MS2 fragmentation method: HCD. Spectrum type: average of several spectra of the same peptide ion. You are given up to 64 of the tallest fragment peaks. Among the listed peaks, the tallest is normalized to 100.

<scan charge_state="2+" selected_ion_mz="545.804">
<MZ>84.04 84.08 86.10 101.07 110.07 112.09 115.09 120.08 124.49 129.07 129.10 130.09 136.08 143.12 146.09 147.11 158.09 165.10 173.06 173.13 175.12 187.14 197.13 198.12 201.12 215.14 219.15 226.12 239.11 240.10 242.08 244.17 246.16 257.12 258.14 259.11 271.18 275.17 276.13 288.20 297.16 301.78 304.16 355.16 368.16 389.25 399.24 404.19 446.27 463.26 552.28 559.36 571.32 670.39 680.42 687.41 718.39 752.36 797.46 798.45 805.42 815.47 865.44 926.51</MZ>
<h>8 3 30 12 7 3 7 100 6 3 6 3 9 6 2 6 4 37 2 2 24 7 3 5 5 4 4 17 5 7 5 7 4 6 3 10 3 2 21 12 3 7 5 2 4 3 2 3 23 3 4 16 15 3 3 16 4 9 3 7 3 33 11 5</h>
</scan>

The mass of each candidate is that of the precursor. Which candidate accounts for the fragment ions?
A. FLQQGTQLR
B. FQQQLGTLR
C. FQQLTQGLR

Choose B, FQQQLGTLR.

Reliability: near certain, 99%
Fragment annotation:
* 175.12 = y1 +R
* 288.20 = y2 +L
* 389.25 = y3 +T
* 446.27 = y4 +G
* 559.36 = y5 +L
* 687.41 = y6 +Q
* 815.47 = y7 +Q
* 276.13 = b2 +FQ
* 404.19 = b3 +Q
* 158.09 = y1-NH3
* 271.18 = y2-NH3
* 670.39 = y6-NH3
* 797.46 = y7-H2O
* 798.45 = y7-NH3
* 399.24 = y7-H2O++
* 926.51 = y8-NH3
* 463.26 = y8-H2O++
* 259.11 = b2-NH3
* 187.14 = internal TL-CO
* 197.13 = internal TL-H2O
* 215.14 = internal TL
* 257.12 = internal QQ
* 84.04 = imm. Q-NH3
* 86.10 = imm. L/I
* 101.07 = imm. Q
* 112.09 = imm. R-NH3
* 120.08 = imm. F